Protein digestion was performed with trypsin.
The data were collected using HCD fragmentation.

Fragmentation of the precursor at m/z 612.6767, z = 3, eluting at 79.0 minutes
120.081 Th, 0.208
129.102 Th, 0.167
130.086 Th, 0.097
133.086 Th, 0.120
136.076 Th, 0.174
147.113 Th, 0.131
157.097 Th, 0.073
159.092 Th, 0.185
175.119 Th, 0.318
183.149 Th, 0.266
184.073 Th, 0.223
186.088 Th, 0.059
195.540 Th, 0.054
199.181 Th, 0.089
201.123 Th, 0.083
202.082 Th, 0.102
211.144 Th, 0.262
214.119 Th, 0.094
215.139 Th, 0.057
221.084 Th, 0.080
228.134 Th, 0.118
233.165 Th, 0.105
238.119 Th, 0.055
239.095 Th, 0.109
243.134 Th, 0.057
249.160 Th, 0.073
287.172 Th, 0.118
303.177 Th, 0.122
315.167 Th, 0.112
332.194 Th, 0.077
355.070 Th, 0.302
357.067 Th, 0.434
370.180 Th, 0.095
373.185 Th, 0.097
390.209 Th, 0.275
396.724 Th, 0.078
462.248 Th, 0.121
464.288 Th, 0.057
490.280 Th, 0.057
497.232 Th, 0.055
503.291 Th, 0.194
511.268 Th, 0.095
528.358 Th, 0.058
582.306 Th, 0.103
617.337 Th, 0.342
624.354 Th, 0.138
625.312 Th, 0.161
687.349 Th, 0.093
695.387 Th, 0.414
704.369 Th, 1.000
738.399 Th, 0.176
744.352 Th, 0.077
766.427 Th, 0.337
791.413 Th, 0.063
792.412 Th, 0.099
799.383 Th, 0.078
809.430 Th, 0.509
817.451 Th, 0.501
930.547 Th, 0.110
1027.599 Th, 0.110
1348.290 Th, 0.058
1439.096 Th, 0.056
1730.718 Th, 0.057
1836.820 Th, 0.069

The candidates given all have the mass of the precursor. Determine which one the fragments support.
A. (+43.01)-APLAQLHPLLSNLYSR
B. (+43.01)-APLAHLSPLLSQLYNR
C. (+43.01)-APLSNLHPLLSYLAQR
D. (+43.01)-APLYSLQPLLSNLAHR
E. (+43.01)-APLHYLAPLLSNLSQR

E.

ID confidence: 99%
What each peak is:
  175.12 y1
  303.18 y2
  390.21 y3
  503.29 y4
  617.34 y5
  704.37 y6
  817.45 y7
  930.55 y8
  1027.60 y9
  462.25 b4
  625.31 b5
  738.40 b6
  809.43 b7
  373.19 y3-NH3
  687.35 y6-NH3
  791.41 b7-H2O
  183.15 int PL-CO
  184.07 int SN-H2O
  201.12 int LS
  202.08 int SN
  211.14 int PL
  228.13 int NL
  315.17 int LSN
  511.27 int PLHY
  624.35 int PLHYL
  695.39 int PLHYLA
  136.08 imm Y